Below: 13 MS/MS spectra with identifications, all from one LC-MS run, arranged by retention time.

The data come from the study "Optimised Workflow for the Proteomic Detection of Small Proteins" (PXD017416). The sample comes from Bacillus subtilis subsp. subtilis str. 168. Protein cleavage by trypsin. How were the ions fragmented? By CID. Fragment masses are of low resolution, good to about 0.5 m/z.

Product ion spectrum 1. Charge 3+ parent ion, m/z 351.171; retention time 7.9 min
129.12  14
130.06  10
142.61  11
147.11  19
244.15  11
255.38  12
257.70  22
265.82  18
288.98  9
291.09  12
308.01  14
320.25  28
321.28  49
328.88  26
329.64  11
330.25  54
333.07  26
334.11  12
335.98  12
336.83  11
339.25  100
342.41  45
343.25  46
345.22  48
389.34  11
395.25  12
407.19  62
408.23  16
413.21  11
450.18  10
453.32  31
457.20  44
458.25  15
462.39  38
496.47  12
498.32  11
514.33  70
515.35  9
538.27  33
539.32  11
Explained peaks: 147.11 [y1+ +K], 142.61 [y2++ +H], 413.21 [y3+ +E], 514.33 [y4+ +T], 257.70 [y4++], 407.19 [b3+ +RYS], 538.27 [b4+ +M], 453.32 [b7++ +TEH], 395.25 [y3-H2O+], 129.12 [a1+ or y1-H2O+], 320.25 [b2+ or b5++], 345.22 [prec-H2O+++], 408.23 [b3+ M+1], 515.35 [y4+ M+1], 539.32 [b4+ M+1]
ID: RYSMTEHK
P(correct): 99%
Mods: none | From protein: NH(3)-dependent NAD(+) synthetase (nadE, P08164) | Measured neutral mass: 1050.491 Da

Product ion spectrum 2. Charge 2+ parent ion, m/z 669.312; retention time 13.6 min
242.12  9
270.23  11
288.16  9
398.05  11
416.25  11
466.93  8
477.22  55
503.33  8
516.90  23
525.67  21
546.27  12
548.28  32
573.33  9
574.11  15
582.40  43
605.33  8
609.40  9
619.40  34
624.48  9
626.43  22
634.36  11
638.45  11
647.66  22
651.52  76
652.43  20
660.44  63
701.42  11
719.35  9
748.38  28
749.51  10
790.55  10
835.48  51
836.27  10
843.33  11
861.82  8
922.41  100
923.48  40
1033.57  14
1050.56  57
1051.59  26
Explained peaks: 477.22 [y5+], 548.28 [y6+ +A], 619.40 [y7+ +A], 748.38 [y8+ +E], 835.48 [y9+ +S], 922.41 [y10+ +S], 1050.56 [y11+ +Q], 582.40 [y12++ +I], 288.16 [b3+ +SSI], 416.25 [b4+ +Q], 503.33 [b5+ +S], 719.35 [b7+ +SE], 516.90 [y11-H2O++], 270.23 [b3-H2O+], 701.42 [b7-H2O+], 843.33 [b9-H2O+], 573.33 [b6-NH3+ or y12-H2O++], 660.44 [prec-H2O++], 749.51 [y8+ M+1], 923.48 [y10+ M+1], 1051.59 [y11+ M+1]
ID: SSIQSSEAAGSGEK
P(correct): 99%
Mods: none | From protein: Methyl-accepting chemotaxis protein TlpB (tlpB, P39217) | Measured neutral mass: 1336.609 Da

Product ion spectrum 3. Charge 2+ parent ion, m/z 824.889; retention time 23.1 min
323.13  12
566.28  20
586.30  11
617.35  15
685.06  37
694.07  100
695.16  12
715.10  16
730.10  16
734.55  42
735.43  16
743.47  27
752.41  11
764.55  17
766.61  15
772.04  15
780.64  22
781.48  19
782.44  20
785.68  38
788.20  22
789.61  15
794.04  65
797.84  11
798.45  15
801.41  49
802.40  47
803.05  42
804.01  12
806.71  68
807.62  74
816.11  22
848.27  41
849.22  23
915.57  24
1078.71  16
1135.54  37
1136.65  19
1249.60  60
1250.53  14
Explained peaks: 617.35 [y5+], 801.41 [y7+ +PS], 915.57 [y8+ +N], 1078.71 [y9+ +Y], 1135.54 [y10+ +G], 1249.60 [y11+ +N], 694.07 [y12++ +H], 734.55 [b6+], 848.27 [b7+ +N], 816.11 [prec-H2O++], 735.43 [b6+ M+1], 849.22 [b7+ M+1], 1136.65 [y10+ M+1], 1250.53 [y11+ M+1]
ID: VYHNGYNPSENNIK
P(correct): 99%
Mods: none | From protein: SPbeta prophage-derived glycosyltransferase SunS (sunS, O31986) | Measured neutral mass: 1647.763 Da

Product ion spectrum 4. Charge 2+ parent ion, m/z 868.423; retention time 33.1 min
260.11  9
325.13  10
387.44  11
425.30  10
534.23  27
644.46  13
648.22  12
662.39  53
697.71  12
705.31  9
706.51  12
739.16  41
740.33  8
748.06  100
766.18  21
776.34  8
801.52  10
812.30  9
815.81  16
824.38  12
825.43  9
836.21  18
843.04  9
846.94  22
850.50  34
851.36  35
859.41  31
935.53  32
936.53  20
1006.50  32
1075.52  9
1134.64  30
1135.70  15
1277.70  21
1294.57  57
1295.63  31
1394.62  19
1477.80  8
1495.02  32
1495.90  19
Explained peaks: 534.23 [y4+], 662.39 [y5+ +K], 935.53 [y7+ +C[Carbamidomethyl]I], 1006.50 [y8+ +A], 1134.64 [y9+ +Q], 1294.57 [y10+ +C[Carbamidomethyl]], 697.71 [y11++ +V], 748.06 [y12++ +T], 801.52 [b7+], 644.46 [y5-H2O+], 1477.80 [y12-NH3+], 325.13 [b3-H2O+], 425.30 [b4-NH3+], 859.41 [prec-H2O++], 936.53 [y7+ M+1], 1135.70 [y9+ M+1], 1295.63 [y10+ M+1]
ID: LQTVC[Carbamidomethyl]QAC[Carbamidomethyl]IKEEEK
P(correct): 99%
Mods: carbamidomethylation on C5 and carbamidomethylation on C8 | From protein: Uncharacterized protein YvyF (yvyF, P39807) | Measured neutral mass: 1734.831 Da

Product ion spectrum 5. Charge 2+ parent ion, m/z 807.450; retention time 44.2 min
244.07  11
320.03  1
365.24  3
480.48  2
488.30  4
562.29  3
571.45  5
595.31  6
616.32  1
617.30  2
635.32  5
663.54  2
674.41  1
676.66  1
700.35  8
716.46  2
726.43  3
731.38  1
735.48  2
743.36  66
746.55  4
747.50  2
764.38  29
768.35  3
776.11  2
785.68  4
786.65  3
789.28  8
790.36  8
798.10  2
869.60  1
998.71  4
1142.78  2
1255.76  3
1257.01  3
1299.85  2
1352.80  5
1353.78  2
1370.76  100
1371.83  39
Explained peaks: 244.07 [y2+ +PK], 616.32 [y6+], 480.48 [y9++ +LTE], 700.35 [y13++], 768.35 [b7+], 869.60 [b8+ +T], 998.71 [b9+ +E], 1255.76 [b12+ +GSI], 1370.76 [b13+ +D], 1352.80 [b13-H2O+], 1371.83 [b13+ M+1]
ID: ITRGQVLTEGSIDPK
P(correct): 99%
Mods: none | From protein: DNA-directed RNA polymerase subunit beta' (rpoC, P37871) | Measured neutral mass: 1612.885 Da

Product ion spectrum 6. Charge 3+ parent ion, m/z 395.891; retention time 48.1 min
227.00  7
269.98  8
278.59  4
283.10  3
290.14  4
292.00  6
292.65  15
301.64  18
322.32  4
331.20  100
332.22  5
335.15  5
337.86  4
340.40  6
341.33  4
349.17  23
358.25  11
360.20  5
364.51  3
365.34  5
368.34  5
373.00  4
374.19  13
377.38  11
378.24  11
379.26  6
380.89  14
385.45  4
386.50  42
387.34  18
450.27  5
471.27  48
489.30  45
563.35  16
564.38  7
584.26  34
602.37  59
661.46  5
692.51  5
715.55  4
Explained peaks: 374.19 [y3+ +NIK], 489.30 [y4+ +D], 602.37 [y5+ +I], 301.64 [y5++], 715.55 [y6+ +L], 358.25 [y6++], 471.27 [b4+], 584.26 [b5+ +L], 349.17 [b6++ +I], 292.65 [b5++ or y5-H2O++]
ID: RADQLIDNIK
P(correct): 90%
Mods: none | From protein: Aldo-keto reductase IolS (iolS, P46336) | Measured neutral mass: 1184.651 Da

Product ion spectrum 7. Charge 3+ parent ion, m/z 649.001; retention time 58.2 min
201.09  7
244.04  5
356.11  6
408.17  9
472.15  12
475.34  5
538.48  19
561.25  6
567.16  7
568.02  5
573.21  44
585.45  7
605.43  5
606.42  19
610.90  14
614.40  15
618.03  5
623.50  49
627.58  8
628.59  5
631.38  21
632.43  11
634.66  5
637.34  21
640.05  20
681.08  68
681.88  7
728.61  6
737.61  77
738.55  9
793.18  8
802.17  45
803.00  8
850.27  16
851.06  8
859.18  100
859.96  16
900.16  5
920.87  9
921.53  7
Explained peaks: 623.50 [y12++], 681.08 [y13++ +D], 737.61 [y14++ +I], 802.17 [y15++ +E], 859.18 [y16++ +N], 573.21 [y16+++], 472.15 [b4+], 585.45 [b5+ +I], 900.16 [b17++], 614.40 [y12-H2O++], 201.09 [a2+], 538.48 [y10++ or b15+++], 610.90 [b11++ or y17+++]
ID: DLNEIDGIGHRVVHGGEK
P(correct): 90%
Mods: none | From protein: Acetate kinase (ackA, P37877) | Measured neutral mass: 1943.981 Da

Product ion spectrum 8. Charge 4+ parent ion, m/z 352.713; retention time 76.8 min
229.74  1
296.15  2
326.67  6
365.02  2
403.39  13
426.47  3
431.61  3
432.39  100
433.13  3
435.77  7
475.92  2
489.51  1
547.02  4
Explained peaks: 433.13 [y7++], 326.67 [y8+++ +I], 547.02 [y9++ +D], 403.39 [y10+++ +D], 432.39 [y11+++ +S], 475.92 [b8++]
ID: ISDDIIRHIVVK
P(correct): 99%
Mods: none | From protein: Small ribosomal subunit protein bS6 (rpsF, P21468) | Measured neutral mass: 1406.823 Da

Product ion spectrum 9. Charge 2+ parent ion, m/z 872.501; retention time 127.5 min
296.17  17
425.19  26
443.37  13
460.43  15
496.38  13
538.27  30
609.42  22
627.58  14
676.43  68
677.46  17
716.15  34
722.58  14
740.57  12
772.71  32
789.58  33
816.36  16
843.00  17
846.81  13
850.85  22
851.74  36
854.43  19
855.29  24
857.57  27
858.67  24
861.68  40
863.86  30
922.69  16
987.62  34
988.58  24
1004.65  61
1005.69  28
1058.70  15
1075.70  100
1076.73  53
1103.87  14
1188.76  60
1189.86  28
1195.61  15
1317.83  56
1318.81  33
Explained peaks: 460.43 [y4+], 676.43 [y6+ +SE], 789.58 [y7+ +I], 1004.65 [y9+ +QS], 1075.70 [y10+ +A], 538.27 [y10++], 1188.76 [y11+ +L], 1317.83 [y12+ +E], 716.15 [y13++ +I], 772.71 [y14++ +L], 816.36 [y15++ +S], 740.57 [b7+], 443.37 [y4-NH3+], 987.62 [y9-NH3+], 1058.70 [y10-NH3+], 296.17 [b3-H2O+], 722.58 [b7-H2O+], 863.86 [prec-H2O++], 677.46 [y6+ M+1], 988.58 [y9-NH3+ M+1], 1005.69 [y9+ M+1], 1076.73 [y10+ M+1], 1189.86 [y11+ M+1], 1318.81 [y12+ M+1]
ID: LSLIELAQSISENAKK
P(correct): 90%
Mods: none | From protein: Dihydrolipoyllysine-residue acetyltransferase component of acetoin cleaving system (acoC, O31550) | Measured neutral mass: 1742.987 Da

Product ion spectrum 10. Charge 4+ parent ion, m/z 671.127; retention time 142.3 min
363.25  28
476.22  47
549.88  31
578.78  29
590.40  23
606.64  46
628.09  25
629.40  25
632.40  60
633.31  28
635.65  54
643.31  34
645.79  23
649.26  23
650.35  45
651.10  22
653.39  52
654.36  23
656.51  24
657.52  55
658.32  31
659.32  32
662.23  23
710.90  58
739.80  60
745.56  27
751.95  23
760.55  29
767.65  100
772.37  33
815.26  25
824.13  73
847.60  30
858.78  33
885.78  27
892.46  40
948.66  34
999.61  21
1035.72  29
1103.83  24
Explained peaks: 363.25 [y3+ +TDK], 476.22 [y4+ +L], 632.40 [y6+ +GV], 760.55 [y7+ +Q], 847.60 [y8+ +S], 948.66 [y9+ +T], 1035.72 [y10+ +S], 590.40 [b11++], 710.90 [b14++ +GIA], 767.65 [b15++ +I], 824.13 [b16++ +I], 1103.83 [b22++], 815.26 [b16-H2O++], 858.78 [b17-H2O++], 633.31 [y6+ M+1]
ID: SNEVPRVLNGLGIAIISTSQGVLTDK
P(correct): 90%
Mods: none | From protein: Small ribosomal subunit protein uS8 (rpsH, P12879) | Measured neutral mass: 2680.479 Da

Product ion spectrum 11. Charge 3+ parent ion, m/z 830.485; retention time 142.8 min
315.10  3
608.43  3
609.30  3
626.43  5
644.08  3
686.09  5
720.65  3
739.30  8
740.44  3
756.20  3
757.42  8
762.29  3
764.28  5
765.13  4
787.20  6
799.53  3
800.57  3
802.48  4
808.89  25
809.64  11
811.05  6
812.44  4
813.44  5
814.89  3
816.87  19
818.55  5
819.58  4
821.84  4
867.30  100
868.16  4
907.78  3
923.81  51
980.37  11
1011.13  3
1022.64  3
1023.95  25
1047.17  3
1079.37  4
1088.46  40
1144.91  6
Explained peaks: 818.55 [y14++], 867.30 [y15++ +P], 923.81 [y16++ +L], 980.37 [y17++ +L], 1023.95 [y18++ +S], 1088.46 [y19++ +E], 1144.91 [y20++ +I], 315.10 [b3+ +NSI], 757.42 [b7+], 811.05 [b15++]
ID: NSIESLLPLNSPIQNILINRLK
P(correct): 90%
Mods: none | From protein: Heptaprenyl diphosphate synthase component 1 (hepS, P31112) | Measured neutral mass: 2488.433 Da

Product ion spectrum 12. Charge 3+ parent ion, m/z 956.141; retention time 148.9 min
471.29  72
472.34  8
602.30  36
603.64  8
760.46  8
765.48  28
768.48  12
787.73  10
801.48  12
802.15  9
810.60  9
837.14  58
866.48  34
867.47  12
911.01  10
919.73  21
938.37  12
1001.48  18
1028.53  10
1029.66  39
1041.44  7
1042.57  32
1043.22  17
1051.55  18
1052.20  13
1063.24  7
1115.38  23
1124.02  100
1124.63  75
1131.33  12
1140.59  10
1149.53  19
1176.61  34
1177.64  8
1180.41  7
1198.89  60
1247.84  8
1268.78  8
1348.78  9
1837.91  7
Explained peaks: 471.29 [y4+], 602.30 [y5+ +M], 765.48 [y6+ +Y], 866.48 [y7+ +T], 1029.66 [y8+ +Y], 1176.61 [y9+ +F], 1247.84 [y10+ +A], 1348.78 [y11+ +T], 1149.53 [y19++], 768.48 [b7+], 1028.53 [b9+ +PY], 810.60 [b14++], 1837.91 [b16+ +AF], 919.73 [b16++], 1051.55 [b18++ +YT], 1198.89 [b20++ +YM], 801.48 [b14-H2O++], 837.14 [b15-H2O++], 1042.57 [b18-H2O++], 1124.02 [b19-H2O++], 1001.48 [y16++ or b17++], 472.34 [y4+ M+1], 867.47 [y7+ M+1], 1177.64 [y9+ M+1]
ID: VELNNPTPYFTELTAFYTYMPINK
P(correct): 99%
Mods: none | From protein: Oligopeptide ABC transporter substrate-binding protein OppA (oppA, A0A6M4JM05) | Measured neutral mass: 2865.401 Da

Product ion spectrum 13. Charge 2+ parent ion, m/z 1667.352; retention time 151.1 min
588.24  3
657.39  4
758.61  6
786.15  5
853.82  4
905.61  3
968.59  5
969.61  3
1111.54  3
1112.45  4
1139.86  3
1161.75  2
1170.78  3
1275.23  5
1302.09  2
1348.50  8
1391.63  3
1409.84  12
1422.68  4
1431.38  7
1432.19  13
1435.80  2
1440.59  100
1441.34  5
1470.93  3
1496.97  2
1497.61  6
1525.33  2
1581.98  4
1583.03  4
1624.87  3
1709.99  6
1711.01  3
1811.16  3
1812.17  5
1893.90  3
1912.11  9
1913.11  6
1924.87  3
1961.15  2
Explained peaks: 588.24 [y6+], 905.61 [y9+ +FAV], 1161.75 [y12+ +NAA], 1409.84 [y14+ +TF], 1581.98 [y16+ +GD], 1709.99 [y18+ +GA], 1811.16 [y19+ +T], 1912.11 [y20+ +T], 1348.50 [y27++], 1440.59 [y29++ +PS], 1496.97 [y30++ +I], 1111.54 [b10+], 1422.68 [b13+ +PVD], 1624.87 [b15+ +TT], 1924.87 [b19+], 1893.90 [y20-H2O+], 1431.38 [y29-H2O++], 1583.03 [y16+ M+1], 1711.01 [y18+ M+1], 1913.11 [y20+ M+1]
ID: EVLIPSFPVEPVDTTGAGDTFNAAFAVALAEGK
P(correct): 90%
Mods: none | From protein: Ribokinase (rbsK, P36945) | Measured neutral mass: 3332.689 Da